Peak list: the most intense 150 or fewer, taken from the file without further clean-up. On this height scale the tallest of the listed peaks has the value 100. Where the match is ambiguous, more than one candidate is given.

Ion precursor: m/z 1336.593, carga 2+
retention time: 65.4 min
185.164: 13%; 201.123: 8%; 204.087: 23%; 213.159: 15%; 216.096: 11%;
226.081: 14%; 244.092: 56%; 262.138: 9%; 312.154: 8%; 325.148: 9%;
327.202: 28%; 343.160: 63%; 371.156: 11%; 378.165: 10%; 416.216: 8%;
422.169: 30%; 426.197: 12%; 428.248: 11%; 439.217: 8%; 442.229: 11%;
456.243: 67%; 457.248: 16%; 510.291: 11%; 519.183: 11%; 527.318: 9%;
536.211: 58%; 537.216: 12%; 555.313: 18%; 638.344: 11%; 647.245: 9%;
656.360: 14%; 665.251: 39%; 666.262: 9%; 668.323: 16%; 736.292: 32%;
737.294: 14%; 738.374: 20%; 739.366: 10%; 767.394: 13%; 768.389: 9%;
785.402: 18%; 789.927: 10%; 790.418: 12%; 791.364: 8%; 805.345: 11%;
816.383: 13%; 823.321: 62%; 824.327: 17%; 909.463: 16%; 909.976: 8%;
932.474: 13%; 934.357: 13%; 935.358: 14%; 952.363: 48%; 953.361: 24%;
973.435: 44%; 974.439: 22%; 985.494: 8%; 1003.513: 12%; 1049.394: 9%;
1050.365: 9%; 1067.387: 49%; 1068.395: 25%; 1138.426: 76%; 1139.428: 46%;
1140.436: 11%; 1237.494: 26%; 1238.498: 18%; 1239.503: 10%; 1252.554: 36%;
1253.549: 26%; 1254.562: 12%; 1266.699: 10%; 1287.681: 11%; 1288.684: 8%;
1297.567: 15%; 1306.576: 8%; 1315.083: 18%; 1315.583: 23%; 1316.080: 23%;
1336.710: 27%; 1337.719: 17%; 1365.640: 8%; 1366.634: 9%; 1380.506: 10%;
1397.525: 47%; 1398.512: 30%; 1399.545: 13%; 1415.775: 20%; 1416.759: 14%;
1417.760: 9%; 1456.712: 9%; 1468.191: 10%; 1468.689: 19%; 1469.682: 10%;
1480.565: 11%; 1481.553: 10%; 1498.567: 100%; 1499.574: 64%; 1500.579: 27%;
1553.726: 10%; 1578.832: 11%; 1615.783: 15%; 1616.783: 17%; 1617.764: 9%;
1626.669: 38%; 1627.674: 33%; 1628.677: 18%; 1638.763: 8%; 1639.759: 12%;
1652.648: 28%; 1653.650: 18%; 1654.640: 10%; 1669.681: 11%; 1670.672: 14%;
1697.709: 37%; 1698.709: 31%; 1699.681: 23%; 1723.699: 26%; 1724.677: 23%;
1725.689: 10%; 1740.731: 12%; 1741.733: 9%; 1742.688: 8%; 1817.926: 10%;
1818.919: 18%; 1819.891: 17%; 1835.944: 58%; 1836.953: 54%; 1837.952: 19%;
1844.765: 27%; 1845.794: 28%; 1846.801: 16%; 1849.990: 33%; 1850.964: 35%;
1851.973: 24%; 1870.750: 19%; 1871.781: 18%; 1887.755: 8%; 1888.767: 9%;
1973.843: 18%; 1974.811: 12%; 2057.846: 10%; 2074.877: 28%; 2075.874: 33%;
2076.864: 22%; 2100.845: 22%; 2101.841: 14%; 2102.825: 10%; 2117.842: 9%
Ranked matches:
  LVNEVTEFAK[Carbamyl]TC[Carbamidomethyl]VADESAENC[Carbamidomethyl]DK (fairly confident)
Chemical formula: C109H174N30O44S2 | Theoretical neutral mass: 2671.1742 Da | Protein: Albumin (ALB, P02768) | Location: 66-88
Annotated peaks:
ion	m/z
a2	185.164
int. VT	201.123
b2	213.159
int. NE-CO	216.096
int. NE-H2O	226.081
int. NE	244.092
y2	262.138
int. VNE-H2O	325.148
b3	327.202
int. VNE	343.160
int. TEF	378.165
y3	422.169
a4	428.248
b4-NH3	439.217
int. VNEV	442.229
b4	456.243
b4 iso1	457.248
y4-NH3	519.183
a5	527.318
y4	536.211
y4 iso1	537.216
b5	555.313
b6-H2O	638.344
y5-H2O	647.245
b6	656.360
y5	665.251
y6	736.292
y6 iso1	737.294
b7-H2O	767.394
b7	785.402
y7	823.321
y7 iso1	824.327
b8	932.474
y8-H2O	934.357
y8-H2O iso1	935.358
y8	952.363
y8 iso1	953.361
b9-H2O	985.494
b9	1003.513
y9-H2O	1049.394
y9-NH3	1050.365
y9	1067.387
y9 iso1	1068.395
y10	1138.426
y10 iso1	1139.428
y10 iso2	1140.436
y11	1237.494
y11 iso1	1238.498
y11 iso2	1239.503
y12-NH3	1380.506
y12	1397.525
y13-H2O	1480.565
y13	1498.567
y13 iso1	1499.574
y13 iso2	1500.579
y14-NH3	1652.648
y14-NH3 iso1	1653.650
y14-NH3 iso2	1654.640
y14	1669.681
y14 iso1	1670.672
y15-NH3	1723.699
y15	1740.731
y15 iso1	1741.733
y16-NH3	1870.750
y16	1887.755
y16 iso1	1888.767
y18-NH3	2100.845
y18-NH3 iso1	2101.841
y18	2117.842

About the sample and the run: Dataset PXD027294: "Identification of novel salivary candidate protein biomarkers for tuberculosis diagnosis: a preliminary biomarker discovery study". The biological material was derived from Homo sapiens. Protease: trypsin. The measurements used Q Exactive as the mass spectrometer and HCD for fragmentation.